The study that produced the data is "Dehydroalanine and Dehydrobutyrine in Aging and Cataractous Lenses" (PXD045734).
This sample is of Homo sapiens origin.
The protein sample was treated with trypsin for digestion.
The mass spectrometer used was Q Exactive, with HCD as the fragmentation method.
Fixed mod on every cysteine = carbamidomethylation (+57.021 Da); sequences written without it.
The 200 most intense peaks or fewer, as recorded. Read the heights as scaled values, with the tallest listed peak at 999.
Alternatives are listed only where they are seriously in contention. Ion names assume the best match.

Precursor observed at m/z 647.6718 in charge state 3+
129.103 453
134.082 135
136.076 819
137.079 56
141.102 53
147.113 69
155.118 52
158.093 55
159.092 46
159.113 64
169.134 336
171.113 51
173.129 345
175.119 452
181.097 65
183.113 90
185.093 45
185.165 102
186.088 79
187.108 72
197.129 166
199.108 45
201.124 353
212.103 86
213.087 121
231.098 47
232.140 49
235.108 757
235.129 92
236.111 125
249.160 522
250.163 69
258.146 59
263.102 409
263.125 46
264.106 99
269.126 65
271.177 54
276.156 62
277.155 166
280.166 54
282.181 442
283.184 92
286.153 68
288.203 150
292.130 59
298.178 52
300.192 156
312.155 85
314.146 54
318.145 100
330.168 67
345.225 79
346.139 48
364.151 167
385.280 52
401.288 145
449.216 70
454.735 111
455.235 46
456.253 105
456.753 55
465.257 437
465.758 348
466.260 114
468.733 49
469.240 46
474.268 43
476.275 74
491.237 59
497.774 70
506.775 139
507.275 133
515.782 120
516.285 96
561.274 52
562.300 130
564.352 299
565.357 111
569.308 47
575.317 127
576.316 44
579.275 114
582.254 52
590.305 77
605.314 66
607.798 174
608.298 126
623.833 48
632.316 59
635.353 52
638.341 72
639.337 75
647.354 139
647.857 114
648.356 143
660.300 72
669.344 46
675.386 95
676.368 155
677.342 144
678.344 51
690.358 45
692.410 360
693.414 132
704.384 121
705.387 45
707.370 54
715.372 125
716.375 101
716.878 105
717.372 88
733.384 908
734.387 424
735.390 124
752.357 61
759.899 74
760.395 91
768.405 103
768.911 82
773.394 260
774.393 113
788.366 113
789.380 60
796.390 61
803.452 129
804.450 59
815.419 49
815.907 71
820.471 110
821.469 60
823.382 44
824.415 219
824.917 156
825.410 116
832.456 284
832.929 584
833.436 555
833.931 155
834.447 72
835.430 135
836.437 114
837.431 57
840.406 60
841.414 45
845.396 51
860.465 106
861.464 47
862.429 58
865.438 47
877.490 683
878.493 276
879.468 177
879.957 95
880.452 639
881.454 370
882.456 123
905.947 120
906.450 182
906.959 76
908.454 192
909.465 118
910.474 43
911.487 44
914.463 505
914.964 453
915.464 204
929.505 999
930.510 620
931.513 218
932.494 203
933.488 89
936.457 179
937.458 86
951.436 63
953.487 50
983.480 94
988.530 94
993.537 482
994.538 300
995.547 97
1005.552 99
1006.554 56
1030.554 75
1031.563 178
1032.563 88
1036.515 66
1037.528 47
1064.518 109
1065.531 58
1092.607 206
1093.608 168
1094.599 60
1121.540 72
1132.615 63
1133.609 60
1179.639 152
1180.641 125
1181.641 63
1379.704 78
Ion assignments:
175.119: y1 +R
288.203: y2 +L
401.288: y3 +L
564.352: y4 +Y
692.410: y5 +Q
820.471: y6 +Q
877.490: y7 +G
1005.552: y8 +Q
1379.704: y11 +PNY
690.358: y11++
768.405: y12++ +R
832.929: y13++ +E
914.463: y14++ +Y
277.155: b2 +LY
562.300: b4 +ER
773.394: b6 +PN
936.457: b7 +Y
468.733: b7++
1064.518: b8 +Q
1121.540: b9 +G
561.274: b9++
158.093: y1-NH3
271.177: y2-NH3
675.386: y5-NH3
860.465: y7-NH3
988.530: y8-NH3
759.899: y12-NH3++
824.415: y13-NH3++
905.947: y14-NH3++
249.160: a2
314.146: internal QGQ
449.216: internal YER
136.076: immonium Y
137.079: immonium Y 13C
250.163: a2 13C
565.357: y4 13C
693.414: y5 13C
760.395: y12-NH3++ 13C
768.911: y12++ 13C
774.393: b6 13C
821.469: y6 13C
824.917: y13-NH3++ 13C
833.436: y13++ 13C
833.931: y13++ 13C2
861.464: y7-NH3 13C
878.493: y7 13C
906.450: y14-NH3++ 13C
906.959: y14-NH3++ 13C2
914.964: y14++ 13C
915.464: y14++ 13C2
937.458: b7 13C
1006.554: y8 13C
1065.531: b8 13C
Peptide call: LYERPNYQGQQYLLR [99%]
Modified residues: none
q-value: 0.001
Protein match: Gamma-crystallin C (CRYGC, P07315)
Residues: 45-59
Specificity: one end was not made by the enzyme
Residues the ladder does not order: P5-N6